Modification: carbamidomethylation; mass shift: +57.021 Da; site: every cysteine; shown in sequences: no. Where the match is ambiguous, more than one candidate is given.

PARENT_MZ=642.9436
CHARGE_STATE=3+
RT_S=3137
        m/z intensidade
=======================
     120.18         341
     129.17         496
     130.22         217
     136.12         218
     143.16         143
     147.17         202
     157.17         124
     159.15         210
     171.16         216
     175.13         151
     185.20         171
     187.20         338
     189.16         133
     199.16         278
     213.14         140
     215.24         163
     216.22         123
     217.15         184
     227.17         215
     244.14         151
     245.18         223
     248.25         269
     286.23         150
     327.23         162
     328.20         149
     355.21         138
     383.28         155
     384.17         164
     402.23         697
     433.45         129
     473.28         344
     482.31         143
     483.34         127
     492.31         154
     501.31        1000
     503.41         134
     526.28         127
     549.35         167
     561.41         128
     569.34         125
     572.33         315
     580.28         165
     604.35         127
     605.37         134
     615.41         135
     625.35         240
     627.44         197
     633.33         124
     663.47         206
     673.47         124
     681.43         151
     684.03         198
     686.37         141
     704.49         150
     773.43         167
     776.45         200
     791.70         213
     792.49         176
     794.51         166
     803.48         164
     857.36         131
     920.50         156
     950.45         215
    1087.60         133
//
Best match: AGSESEIM(ox)DAFSHWDTK
Assignment confidence: near certain
Molecular formula: C82H119N21O31S
Theoretical neutral mass: 1925.8102 Da
Precursor error: -0.6 ppm
Bond coverage: 9 of 16
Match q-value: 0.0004
Neutral mass: 1925.809 Da
Order taken from the database: A1-G2, S3-E6, M8-A10, W14-D15
Assignments:
147.17	y1
248.25	y2
549.35	y4
686.37	y5
773.43	y6
920.50	y7
627.44	y10^2
684.03	y11^2
129.17	b2
561.41	b6
327.23	b4-H2O
402.23	b8-H2O^2
120.18	immonium F
159.15	immonium W

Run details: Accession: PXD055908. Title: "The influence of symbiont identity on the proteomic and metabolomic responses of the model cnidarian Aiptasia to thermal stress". The origin of the sample is Exaiptasia diaphana. Recorded for this sample: material: host tissue fraction (symbionts removed). The protein sample was treated with trypsin for digestion. Setup: Orbitrap Fusion Lumos, HCD. Fragment tolerance: 0.5 m/z.